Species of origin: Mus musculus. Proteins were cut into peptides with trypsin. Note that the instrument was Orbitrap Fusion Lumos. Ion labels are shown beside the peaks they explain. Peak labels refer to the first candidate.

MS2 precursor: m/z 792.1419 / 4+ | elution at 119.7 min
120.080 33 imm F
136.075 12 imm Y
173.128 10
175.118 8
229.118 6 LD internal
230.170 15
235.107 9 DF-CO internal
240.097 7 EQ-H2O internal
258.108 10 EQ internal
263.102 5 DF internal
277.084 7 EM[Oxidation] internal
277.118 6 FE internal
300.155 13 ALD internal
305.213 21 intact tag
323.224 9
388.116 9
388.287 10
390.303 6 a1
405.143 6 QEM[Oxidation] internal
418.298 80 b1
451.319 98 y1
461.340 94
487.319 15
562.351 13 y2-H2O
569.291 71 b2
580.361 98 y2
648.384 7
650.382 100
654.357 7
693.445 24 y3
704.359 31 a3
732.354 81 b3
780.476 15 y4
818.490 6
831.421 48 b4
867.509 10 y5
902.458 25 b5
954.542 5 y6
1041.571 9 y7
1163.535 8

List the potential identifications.
[TMTpro]-LC[Trioxidation]YVALDFEQEM[Oxidation]ATAASSSSLEK[TMTpro]
Probability correct: 0.90